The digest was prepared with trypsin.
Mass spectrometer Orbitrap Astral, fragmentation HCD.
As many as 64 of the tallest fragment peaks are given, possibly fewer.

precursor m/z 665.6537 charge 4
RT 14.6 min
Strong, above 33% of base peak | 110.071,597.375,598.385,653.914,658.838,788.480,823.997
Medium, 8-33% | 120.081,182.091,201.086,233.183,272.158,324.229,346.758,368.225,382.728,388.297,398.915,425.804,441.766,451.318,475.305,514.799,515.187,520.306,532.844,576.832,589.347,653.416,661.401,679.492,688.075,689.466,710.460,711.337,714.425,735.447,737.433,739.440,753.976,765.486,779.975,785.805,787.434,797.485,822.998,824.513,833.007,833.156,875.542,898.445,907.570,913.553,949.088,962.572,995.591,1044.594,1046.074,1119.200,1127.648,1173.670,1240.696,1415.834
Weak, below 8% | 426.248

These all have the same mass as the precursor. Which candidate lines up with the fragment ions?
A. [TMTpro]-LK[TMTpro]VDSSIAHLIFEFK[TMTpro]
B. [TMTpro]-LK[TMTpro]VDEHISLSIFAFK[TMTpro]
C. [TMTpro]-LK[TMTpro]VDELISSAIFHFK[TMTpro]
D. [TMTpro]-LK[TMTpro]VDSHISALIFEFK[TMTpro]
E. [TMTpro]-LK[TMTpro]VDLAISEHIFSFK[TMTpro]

Result: C, [TMTpro]-LK[TMTpro]VDELISSAIFHFK[TMTpro]. The b and y ion matches total 5 for A, 6 for B, 16 for C, 5 for D and 5 for E.

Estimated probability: 0.99
Annotated peaks: {"y1 +K[TMTpro]": 451.318, "y2 +F": 598.385, "y3 +H": 735.447, "y3++": 368.225, "y4++ +F": 441.766, "y5 +I": 995.591, "y8 +SSA": 1240.696, "b2++ +[TMTpro]-LK[TMTpro]": 425.804, "b4++ +VD": 532.844, "b5++ +E": 597.375, "b6++ +L": 653.914, "b7++ +I": 710.460, "b8++ +S": 753.976, "b9++ +S": 797.485, "b10++ +A": 833.007, "b13+++ +IFH": 688.075, "b9-H2O++": 788.480, "b10-H2O++": 823.997, "precursor-NH3++++": 661.401, "internal-SAI": 272.158, "immonium H": 110.071, "immonium F": 120.081}